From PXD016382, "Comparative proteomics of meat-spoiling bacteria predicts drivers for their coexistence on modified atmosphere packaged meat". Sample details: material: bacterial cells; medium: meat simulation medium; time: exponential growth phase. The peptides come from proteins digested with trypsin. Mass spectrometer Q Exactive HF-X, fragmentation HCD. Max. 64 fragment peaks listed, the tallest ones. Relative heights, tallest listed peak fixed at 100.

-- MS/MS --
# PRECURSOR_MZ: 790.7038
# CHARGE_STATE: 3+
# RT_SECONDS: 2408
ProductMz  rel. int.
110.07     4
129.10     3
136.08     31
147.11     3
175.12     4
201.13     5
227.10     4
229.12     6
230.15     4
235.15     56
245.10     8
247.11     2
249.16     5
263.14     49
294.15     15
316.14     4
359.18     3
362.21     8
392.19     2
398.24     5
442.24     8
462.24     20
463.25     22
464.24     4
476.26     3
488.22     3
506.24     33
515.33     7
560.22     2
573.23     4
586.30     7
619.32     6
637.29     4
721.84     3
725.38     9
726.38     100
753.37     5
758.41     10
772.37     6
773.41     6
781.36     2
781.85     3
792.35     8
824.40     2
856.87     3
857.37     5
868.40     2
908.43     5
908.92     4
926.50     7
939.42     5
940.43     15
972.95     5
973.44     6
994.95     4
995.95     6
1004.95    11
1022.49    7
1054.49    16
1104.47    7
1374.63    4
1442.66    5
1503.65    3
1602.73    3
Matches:
1. VYVEGSDDGTDEKENILPDM(ox)K	90%
Modified residues: oxidation on M20
Precursor error: +13.3 ppm
Cleavages seen: 9 of 20
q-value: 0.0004
Taxon: Brochothrix thermosphacta
Fragment matches: 147.11 [y1]; 294.15 [y2]; 506.24 [y4]; 619.32 [y5]; 753.37 [y13^2+]; 868.40 [y15^2+]; 940.43 [y17^2+]; 1004.95 [y18^2+]; 1054.49 [y19^2+]; 263.14 [b2]; 362.21 [b3]; 129.10 [y1-H2O]; 230.15 [y2-CH4SO]; 442.24 [y4-CH4SO]; 908.43 [y17-CH4SO^2+]; 995.95 [y18-H2O^2+]; 972.95 [b18-NH3^2+]; 235.15 [a2]; 201.13 [internal-VE-CO]; 229.12 [internal-VE]; 392.19 [internal-YVE]; 136.08 [Imm-Y]